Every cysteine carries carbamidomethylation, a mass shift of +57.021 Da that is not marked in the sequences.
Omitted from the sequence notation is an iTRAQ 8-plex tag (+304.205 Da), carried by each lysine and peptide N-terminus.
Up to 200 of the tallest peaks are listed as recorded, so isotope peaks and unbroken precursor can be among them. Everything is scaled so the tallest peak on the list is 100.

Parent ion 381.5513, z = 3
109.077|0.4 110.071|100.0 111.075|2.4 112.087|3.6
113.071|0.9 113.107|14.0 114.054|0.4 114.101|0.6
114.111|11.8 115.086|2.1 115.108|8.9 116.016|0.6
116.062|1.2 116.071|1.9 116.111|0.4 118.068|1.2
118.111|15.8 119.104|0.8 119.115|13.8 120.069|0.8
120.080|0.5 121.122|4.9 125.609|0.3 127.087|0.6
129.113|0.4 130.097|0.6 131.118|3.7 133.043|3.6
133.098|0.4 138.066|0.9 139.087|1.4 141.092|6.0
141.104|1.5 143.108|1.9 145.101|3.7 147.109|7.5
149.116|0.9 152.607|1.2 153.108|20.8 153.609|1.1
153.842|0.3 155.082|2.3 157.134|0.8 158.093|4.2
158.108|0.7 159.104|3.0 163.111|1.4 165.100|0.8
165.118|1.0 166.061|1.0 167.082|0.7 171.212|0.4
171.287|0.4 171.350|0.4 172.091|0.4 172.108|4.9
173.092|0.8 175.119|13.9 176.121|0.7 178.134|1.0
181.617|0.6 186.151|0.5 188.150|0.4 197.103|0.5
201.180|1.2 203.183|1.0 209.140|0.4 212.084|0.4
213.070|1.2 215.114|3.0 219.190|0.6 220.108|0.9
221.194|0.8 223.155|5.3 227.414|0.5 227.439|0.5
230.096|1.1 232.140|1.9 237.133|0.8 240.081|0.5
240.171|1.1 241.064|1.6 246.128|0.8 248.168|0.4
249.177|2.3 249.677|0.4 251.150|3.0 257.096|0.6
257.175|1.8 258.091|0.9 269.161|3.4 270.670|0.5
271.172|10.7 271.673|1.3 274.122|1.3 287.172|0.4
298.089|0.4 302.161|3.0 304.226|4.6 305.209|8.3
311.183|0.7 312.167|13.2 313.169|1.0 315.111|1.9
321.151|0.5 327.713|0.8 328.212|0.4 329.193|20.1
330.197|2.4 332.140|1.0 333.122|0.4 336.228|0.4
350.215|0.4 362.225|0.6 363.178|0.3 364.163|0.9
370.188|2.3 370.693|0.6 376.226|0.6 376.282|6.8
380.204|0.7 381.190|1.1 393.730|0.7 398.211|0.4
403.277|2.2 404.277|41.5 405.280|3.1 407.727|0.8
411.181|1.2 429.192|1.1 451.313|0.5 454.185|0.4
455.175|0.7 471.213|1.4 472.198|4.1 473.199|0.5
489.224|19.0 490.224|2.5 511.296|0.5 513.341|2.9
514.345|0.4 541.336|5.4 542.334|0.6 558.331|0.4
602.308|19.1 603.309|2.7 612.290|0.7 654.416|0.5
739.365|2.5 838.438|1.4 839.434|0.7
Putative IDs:
  VHLCPGR [0.99]
Mods: only the fixed ones
Mass error: -1.1 ppm
Explained intensity: 74%
Peptide ends: one end was not made by the enzyme
Order not fixed by the main ion series: none
Assignments: 110.071: H immonium | 111.075: H immonium iso1 | 112.087: R-NH3 immonium | 113.107: reporter | 114.111: reporter | 115.108: reporter | 116.111: reporter | 118.111: reporter | 119.104: reporter | 119.115: reporter | 121.122: reporter | 127.087: internal PG-CO | 129.113: R immonium | 133.043: C(cam) immonium | 155.082: internal PG | 158.093: y1-NH3 | 165.100: y3++ | 175.119: y1 | 176.121: y1 iso1 | 215.114: y2-NH3 | 223.155: internal HL-CO | 230.096: internal CP-CO | 232.140: y2 | 246.128: internal LC-CO | 251.150: internal HL | 258.091: internal CP | 271.172: b2++ | 271.673: b2++ iso1 | 274.122: internal LC | 311.183: y3-H2O | 312.167: y3-NH3 | 313.169: y3-NH3 iso1 | 315.111: internal CPG | 327.713: b3++ | 328.212: b3++ iso1 | 329.193: y3 | 330.197: y3 iso1 | 370.188: y6++ | 370.693: y6++ iso1 | 376.282: a1 | 404.277: b1 | 405.280: b1 iso1 | 407.727: b4++ | 411.181: internal HLC | 471.213: y4-H2O | 472.198: y4-NH3 | 473.199: y4-NH3 iso1 | 489.224: y4 | 490.224: y4 iso1 | 513.341: a2 | 514.345: a2 iso1 | 541.336: b2 | 602.308: y5 | 603.309: y5 iso1 | 739.365: y6

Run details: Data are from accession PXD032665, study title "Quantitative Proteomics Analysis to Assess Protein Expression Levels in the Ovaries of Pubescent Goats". Derived from Capra hircus. Proteolysis was carried out with trypsin. For these measurements the instrument was Q Exactive HF.